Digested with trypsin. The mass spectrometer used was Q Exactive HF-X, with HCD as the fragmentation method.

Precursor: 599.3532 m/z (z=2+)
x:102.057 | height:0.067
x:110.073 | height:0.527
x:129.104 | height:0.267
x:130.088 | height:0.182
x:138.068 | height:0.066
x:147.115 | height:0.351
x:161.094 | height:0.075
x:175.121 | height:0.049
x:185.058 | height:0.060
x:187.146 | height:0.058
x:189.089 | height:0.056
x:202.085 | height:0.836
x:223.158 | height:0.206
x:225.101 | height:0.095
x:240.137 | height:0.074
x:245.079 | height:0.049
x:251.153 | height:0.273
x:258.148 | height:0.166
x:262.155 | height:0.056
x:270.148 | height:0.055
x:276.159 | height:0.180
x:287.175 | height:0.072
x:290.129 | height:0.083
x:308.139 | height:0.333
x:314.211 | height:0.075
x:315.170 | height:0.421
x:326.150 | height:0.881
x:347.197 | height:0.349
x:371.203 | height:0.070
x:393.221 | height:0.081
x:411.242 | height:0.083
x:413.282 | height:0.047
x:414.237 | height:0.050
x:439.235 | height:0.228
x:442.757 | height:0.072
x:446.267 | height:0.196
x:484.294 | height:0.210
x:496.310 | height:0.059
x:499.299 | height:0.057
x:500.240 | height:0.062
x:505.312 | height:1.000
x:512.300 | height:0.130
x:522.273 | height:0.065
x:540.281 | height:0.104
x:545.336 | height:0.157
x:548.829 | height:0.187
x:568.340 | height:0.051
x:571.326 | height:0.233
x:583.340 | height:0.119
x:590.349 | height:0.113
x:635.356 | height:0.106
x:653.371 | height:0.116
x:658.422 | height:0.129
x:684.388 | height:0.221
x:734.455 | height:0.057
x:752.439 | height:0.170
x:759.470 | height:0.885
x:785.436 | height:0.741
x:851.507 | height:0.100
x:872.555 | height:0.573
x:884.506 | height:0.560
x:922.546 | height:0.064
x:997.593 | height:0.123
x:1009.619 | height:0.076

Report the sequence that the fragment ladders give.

Precursor: m/z 599.3532; charge: 2+; neutral mass: 1196.692 Da.

y ladder (C-terminus first), start = water + proton (19.018):
y1 147.115: +128.097 = K
y2 276.159: +129.044 = E
y3 347.197: +71.038 = A
y4 446.267: +99.070 = V
y5 545.336: +99.069 = V
y6 658.422: +113.086 = L/I
y7 759.470: +101.048 = T
y8 872.555: +113.085 = L/I
y9 1009.619: +137.064 = H
Whole peptide (MH+) minus the last y ion: 188.08 = perhaps G + M, or S + T (order unknown)

b series | from N-terminus | start H+ (1.007):
b2 189.089: +188.082 = perhaps G + M, or S + T (order unknown)
b3 326.150: +137.061 = H
b4 439.235: +113.085 = L/I
b5 540.281: +101.046 = T
b6 653.371: +113.090 = L/I
b7 752.439: +99.068 = V
b8 851.507: +99.068 = V
b9 922.546: +71.039 = A
From: last b ion; to: whole peptide (MH+ - H2O); difference: 257.14 = perhaps E + K, or R + T (order unknown)

These singly charged ions give only part of the sequence: [gap 188.082]HLTLVVAEK. Any L could be I.

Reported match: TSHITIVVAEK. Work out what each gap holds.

Gap 188.082 -> TS (188.080)
Its calculated mass is 1196.676 Da, and the precursor gives 1196.692.

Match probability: 99%
Peak assignments:
| m/z | ion |
|---|---|
| 505.312 | y9^2+ |
| 759.470 | y7 |
| 326.150 | b3 |
| 872.555 | y8 |
| 110.073 | Imm-H |
| 147.115 | y1 |
| 347.197 | y3 |
| 308.139 | b3-H2O |
| 251.153 | int. HI |
| 129.104 | y1-H2O |
| 439.235 | b4 |
| 223.158 | int. HI-CO |
| 446.267 | y4 |
| 548.829 | y10^2+ |
| 130.088 | y1-NH3 |
| 276.159 | y2 |
| 752.439 | b7 |
| 258.148 | y2-H2O |
| 545.336 | y5 |
| 658.422 | y6 |
| 653.371 | b6 |
| 590.349 | precursor-H2O^2+ |
| 635.356 | b6-H2O |
| 540.281 | b5 |
| 851.507 | b8 |
| 225.101 | int. SH |
| 411.242 | a4 |
| 1009.619 | y9 |
| 314.211 | int. TIV |
| 161.094 | a2 |
| 102.057 | Imm-E |
| 522.273 | b5-H2O |
| 922.546 | b9 |
| 496.310 | y9-H2O^2+ |
| 189.089 | b2 |
| 413.282 | int. TIVV |